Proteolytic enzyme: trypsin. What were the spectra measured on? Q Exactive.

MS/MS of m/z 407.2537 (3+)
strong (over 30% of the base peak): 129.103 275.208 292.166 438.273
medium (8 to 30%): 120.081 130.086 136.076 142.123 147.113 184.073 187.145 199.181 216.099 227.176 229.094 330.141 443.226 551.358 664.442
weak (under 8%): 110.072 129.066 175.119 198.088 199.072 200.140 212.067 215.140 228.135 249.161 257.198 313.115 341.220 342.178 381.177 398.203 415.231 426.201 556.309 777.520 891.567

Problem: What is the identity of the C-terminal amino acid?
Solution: K, lysine.

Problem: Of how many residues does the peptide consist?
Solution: Length: 10 residues.

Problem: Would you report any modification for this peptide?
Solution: None to report.

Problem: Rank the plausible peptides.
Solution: ITNNLLIYKK, 0.99

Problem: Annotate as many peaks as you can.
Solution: y1-H2O (129.103), y3 (438.273), y2 (275.208), imm Y (136.076), y4 (551.358), y1 (147.113), b4 (443.226), y1-NH3 (130.086), y5 (664.442), TNN internal (330.141), a2 (187.145), NLL internal (341.220), y6 (777.520), a4 (415.231), b2 (215.140), NNL internal (342.178), y2-H2O (257.198), y7 (891.567), b5 (556.309), b4-NH3 (426.201)

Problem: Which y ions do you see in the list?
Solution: y1, y2, y3, y4, y5, y6 and y7.

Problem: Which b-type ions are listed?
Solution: b2, b4 and b5.

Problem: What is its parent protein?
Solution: Lipoprotein (FUT82_01820, A0AAF1DBI8, Treponema phagedenis), residues 52 to 61 (not unique: other genes encoding it, 1).

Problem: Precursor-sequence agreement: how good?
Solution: theoretical_mz=407.2518; error=+4.6 ppm.